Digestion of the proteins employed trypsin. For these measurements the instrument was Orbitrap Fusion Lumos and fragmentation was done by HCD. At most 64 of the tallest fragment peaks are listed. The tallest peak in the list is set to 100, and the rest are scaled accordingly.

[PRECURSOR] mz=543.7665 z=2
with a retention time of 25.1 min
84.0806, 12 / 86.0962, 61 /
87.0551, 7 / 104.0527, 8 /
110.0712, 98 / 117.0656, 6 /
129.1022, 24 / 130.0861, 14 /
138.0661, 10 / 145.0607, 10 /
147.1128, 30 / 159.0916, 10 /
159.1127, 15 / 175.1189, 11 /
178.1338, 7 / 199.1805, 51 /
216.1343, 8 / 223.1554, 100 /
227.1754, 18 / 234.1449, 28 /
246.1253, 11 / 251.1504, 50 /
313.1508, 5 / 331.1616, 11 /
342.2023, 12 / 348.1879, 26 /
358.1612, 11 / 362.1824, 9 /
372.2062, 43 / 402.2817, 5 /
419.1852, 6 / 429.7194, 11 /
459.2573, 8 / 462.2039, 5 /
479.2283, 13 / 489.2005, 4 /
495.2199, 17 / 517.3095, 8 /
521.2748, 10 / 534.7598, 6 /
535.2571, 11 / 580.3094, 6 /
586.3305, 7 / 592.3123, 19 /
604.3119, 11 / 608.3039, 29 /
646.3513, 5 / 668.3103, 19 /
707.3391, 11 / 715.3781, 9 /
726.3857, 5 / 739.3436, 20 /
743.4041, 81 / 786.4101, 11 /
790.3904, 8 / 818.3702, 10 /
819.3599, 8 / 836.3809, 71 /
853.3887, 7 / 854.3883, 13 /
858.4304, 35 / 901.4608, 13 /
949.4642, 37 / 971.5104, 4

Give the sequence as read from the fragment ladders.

The precursor appears at m/z 543.7665 with charge 2+; its neutral mass is 1085.518 Da.

The y ions, taken from the C-terminus, build up from water plus a proton (19.018):
y1 147.1128: +128.0950 = K
y2 234.1449: +87.0321 = S
y3 348.1879: +114.0430 = N
y4 479.2283: +131.0404 = M
y5 592.3123: +113.0840 = L/I
y6 707.3391: +115.0268 = D
y7 836.3809: +129.0418 = E
y8 949.4642: +113.0833 = L/I
Last y ion to MH+: 137.06 = H

b ladder (N-terminus first), start = proton (1.007):
b2 251.1504: +250.1431 = a gap, perhaps H + L/I
b4 495.2199: +244.0695 = a gap, perhaps D + E, or M(+15.99) + P
b5 608.3039: +113.0840 = L/I
b6 739.3436: +131.0397 = M
b7 853.3887: +114.0451 = N
Remainder from the last b ion to MH+ minus water: 215.13 = a gap, perhaps K + S

The assignment is HIEDLMNSK, and calculation gives its mass as 1085.518 Da. Note that the steps do not separate L from I.

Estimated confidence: 0.99
Ions assigned: immonium K-NH3 at 84.0806, immonium L/I at 86.0962, immonium N at 87.0551, immonium M at 104.0527, immonium H at 110.0712, y1-H2O at 129.1022, y1-NH3 at 130.0861, y1 at 147.1128, y2-H2O at 216.1343, a2 at 223.1554, y2 at 234.1449, b2 at 251.1504, y3-NH3 at 331.1616, y3 at 348.1879, internal IED at 358.1612, b3-H2O at 362.1824, y4-NH3 at 462.2039, y4 at 479.2283, internal EDLM at 489.2005, b4 at 495.2199, parent-H2O 2+ at 534.7598, parent-NH3 2+ at 535.2571, a5 at 580.3094, y5 at 592.3123, b5 at 608.3039, y6 at 707.3391, b6 at 739.3436, y7-H2O at 818.3702, y7-NH3 at 819.3599, y7 at 836.3809, b7 at 853.3887, y8 at 949.4642
Looks chimeric with: LLDPEDVKR, 2+, precursor 542.80. Ions: y1 at 175.1189, b2 at 227.1754, b3 at 342.2023, y3 at 402.2817, y4 at 517.3095, y5 at 646.3513, y6 at 743.4041, y7 at 858.4304, y8 at 971.5104